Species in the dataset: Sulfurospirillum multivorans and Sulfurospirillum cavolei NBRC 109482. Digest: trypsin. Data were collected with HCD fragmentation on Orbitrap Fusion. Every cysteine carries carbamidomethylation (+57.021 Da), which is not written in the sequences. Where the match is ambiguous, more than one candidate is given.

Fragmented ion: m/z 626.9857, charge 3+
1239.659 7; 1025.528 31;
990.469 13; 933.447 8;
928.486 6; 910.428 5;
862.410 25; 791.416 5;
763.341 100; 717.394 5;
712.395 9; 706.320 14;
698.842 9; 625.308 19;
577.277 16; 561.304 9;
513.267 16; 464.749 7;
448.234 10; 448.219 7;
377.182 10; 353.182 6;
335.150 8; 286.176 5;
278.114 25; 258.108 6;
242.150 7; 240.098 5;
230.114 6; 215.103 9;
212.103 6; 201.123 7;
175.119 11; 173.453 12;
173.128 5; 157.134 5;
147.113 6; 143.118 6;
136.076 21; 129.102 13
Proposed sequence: YNVAIVGATGAVGEELCR
Match probability: 99%
Chemical formula: C80H131N23O27S | Theoretical neutral mass: 1877.9305 Da | Explained intensity: 60% | Bond coverage: 14 of 17 | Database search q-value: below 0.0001 | From protein: Aspartate-semialdehyde dehydrogenase (asd, A0AA86ALF7) | Protein's organism: Sulfurospirillum multivorans | Neutral mass: 1877.935 Da
Annotated peaks: {"Y immonium": 136.076, "y1": 175.119, "internal GAT-H2O": 212.103, "internal GAT": 230.114, "b2": 278.114, "y2": 335.150, "b3": 377.182, "b4": 448.219, "y3": 448.234, "b5": 561.304, "y4": 577.277, "y5": 706.320, "b7": 717.394, "y6": 763.341, "y7": 862.410, "b10-H2O": 928.486, "y8": 933.447, "y9": 990.469}